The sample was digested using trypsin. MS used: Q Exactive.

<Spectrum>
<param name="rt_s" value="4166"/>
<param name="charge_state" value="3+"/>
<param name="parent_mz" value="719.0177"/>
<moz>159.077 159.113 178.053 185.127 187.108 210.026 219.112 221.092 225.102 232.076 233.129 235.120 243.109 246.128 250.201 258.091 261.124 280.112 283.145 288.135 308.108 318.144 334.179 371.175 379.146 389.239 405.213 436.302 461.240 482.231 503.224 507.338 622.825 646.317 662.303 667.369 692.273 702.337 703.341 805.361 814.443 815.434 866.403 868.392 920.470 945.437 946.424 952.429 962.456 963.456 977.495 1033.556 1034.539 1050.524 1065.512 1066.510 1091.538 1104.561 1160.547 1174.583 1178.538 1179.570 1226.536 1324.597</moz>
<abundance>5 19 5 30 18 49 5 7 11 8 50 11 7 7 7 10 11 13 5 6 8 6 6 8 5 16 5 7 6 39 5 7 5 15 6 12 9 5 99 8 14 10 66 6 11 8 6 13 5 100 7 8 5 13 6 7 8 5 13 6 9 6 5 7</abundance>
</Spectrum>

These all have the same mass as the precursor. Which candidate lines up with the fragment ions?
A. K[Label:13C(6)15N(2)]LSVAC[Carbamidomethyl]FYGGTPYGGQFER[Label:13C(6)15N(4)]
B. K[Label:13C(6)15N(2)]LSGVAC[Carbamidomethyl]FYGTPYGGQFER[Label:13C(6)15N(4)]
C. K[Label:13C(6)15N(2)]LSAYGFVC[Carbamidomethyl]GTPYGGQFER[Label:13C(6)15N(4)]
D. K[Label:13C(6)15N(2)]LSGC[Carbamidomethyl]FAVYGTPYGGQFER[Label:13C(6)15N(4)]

Option: A; peptide: K[Label:13C(6)15N(2)]LSVAC[Carbamidomethyl]FYGGTPYGGQFER[Label:13C(6)15N(4)]. Compare the matched b and y ions: 15 for A, 10 for B, 10 for C and 10 for D.

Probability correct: 0.99
Peak assignments:
185.127	y1
461.240	y3
646.317	y5
703.341	y6
866.403	y7
963.456	y8
482.231	y8 2+
1178.538	y11
250.201	b2
436.302	b4
507.338	b5
667.369	b6
814.443	b7
977.495	b8
1091.538	b10
945.437	y8-H2O
946.424	y8-NH3
1160.547	y11-H2O
1324.597	y12-NH3
662.303	y12-H2O 2+
1174.583	b11-H2O
159.077	int. GT
159.113	int. SV-CO
187.108	int. SV
221.092	int. YG
232.076	int. AC[Carbamidomethyl]
233.129	int. PY-CO
243.109	int. GGQ
261.124	int. PY
280.112	int. C[Carbamidomethyl]F-CO
308.108	int. C[Carbamidomethyl]F
318.144	int. PYG
379.146	int. AC[Carbamidomethyl]F
503.224	int. PYGGQ